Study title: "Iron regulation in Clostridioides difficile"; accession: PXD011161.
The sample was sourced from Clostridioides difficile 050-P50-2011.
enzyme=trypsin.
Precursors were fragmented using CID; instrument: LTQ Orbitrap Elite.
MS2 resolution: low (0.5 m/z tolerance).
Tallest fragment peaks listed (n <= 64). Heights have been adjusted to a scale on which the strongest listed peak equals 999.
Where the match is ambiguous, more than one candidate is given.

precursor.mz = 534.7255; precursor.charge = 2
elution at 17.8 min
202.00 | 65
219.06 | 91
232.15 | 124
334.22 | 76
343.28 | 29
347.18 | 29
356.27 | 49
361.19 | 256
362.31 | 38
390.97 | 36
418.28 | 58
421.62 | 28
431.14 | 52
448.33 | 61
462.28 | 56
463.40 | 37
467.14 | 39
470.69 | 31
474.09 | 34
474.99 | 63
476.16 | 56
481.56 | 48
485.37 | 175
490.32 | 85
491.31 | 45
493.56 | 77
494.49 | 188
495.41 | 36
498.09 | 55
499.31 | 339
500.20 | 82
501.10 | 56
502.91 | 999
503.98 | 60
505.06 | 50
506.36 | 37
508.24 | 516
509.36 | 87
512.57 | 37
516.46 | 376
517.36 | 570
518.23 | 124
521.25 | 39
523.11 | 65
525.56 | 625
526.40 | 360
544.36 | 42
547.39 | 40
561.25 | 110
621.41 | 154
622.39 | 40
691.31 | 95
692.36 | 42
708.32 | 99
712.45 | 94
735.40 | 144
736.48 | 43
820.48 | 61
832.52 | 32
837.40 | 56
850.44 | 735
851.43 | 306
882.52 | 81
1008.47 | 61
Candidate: AM[Oxidation]DNLM[Oxidation]EGR (prob. 99%)
Mass error: -1.1 ppm
Cleavages seen: 7 of 8
Precursor neutral mass: 1067.436 Da
Interpreted peaks:
202.00 | 65 [?]
219.06 | 91 [b2+]
232.15 | 124 [y2+]
334.22 | 76 [b3+]
343.28 | 29 [y3-H2O+]
347.18 | 29 [?]
356.27 | 49 [?]
361.19 | 256 [y3+]
362.31 | 38 [y3+ isotope]
390.97 | 36 [?]
418.28 | 58 [?]
421.62 | 28 [?]
431.14 | 52 [b4-NH3+]
448.33 | 61 [?]
462.28 | 56 [?]
463.40 | 37 [?]
467.14 | 39 [?]
470.69 | 31 [?]
474.09 | 34 [?]
474.99 | 63 [?]
476.16 | 56 [?]
481.56 | 48 [?]
485.37 | 175 [?]
490.32 | 85 [y4-H2O+ or y8-H2O++]
491.31 | 45 [?]
493.56 | 77 [?]
494.49 | 188 [?]
495.41 | 36 [?]
498.09 | 55 [?]
499.31 | 339 [y8++]
500.20 | 82 [?]
501.10 | 56 [?]
502.91 | 999 [?]
503.98 | 60 [?]
505.06 | 50 [?]
506.36 | 37 [?]
508.24 | 516 [y4+]
509.36 | 87 [y4+ isotope]
512.57 | 37 [?]
516.46 | 376 [?]
517.36 | 570 [?]
518.23 | 124 [?]
521.25 | 39 [?]
523.11 | 65 [?]
525.56 | 625 [p-H2O++]
526.40 | 360 [?]
544.36 | 42 [?]
547.39 | 40 [?]
561.25 | 110 [b5+]
621.41 | 154 [y5+]
622.39 | 40 [y5+ isotope]
691.31 | 95 [b6-NH3+]
692.36 | 42 [b6-NH3+ isotope]
708.32 | 99 [b6+]
712.45 | 94 [?]
735.40 | 144 [y6+]
736.48 | 43 [y6+ isotope]
820.48 | 61 [?]
832.52 | 32 [?]
837.40 | 56 [b7+]
850.44 | 735 [y7+]
851.43 | 306 [y7+ isotope]
882.52 | 81 [?]
1008.47 | 61 [?]